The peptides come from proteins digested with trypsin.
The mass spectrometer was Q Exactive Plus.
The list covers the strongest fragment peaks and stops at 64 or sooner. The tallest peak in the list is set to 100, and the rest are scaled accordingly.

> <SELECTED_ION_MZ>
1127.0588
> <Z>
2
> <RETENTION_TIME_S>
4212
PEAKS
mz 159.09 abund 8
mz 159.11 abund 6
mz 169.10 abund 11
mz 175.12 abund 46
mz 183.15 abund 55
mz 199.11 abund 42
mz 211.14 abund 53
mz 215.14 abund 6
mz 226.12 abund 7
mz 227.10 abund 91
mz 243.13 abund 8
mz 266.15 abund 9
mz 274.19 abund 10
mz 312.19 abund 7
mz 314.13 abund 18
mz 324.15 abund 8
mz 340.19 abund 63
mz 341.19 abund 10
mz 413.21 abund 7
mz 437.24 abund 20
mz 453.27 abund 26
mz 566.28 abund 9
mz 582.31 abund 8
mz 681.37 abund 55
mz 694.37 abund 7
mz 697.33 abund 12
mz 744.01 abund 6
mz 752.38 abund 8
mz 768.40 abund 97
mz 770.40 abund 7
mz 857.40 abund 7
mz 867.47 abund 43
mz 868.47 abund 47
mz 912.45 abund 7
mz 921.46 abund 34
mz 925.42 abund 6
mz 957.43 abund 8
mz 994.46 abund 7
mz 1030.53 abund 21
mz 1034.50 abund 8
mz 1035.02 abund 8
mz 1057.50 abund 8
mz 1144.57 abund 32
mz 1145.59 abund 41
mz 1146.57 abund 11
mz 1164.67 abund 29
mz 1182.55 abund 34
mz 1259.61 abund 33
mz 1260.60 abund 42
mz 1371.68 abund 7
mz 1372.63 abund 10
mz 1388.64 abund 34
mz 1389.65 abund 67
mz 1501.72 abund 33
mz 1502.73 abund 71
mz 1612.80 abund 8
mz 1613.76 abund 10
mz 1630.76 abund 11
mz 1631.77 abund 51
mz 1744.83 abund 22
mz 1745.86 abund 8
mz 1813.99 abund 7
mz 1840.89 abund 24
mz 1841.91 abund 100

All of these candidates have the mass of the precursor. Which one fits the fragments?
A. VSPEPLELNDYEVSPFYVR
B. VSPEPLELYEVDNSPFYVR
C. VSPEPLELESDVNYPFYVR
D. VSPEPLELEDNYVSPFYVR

D, VSPEPLELEDNYVSPFYVR.

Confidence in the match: 99%
Explained peaks: a2 159.11, b2-H2O 169.10, y1 175.12, b3-H2O 266.15, y2 274.19, internal-SPE 314.13, internal-PEP 324.15, internal-EPL 340.19, b4 413.21, y3 437.24, internal-PLEL 453.27, internal-PEPLE 566.28, internal-PLELE 582.31, y5 681.37, internal-PLELED 697.33, b7 752.38, y6 768.40, y7 867.47, y7+i 868.47, y15-NH3²⁺ 912.45, y8 1030.53, y9 1144.57, y10 1259.61, y10+i 1260.60, y11 1388.64, y12 1501.72, y13-NH3 1613.76, y13 1630.76, y15 1840.89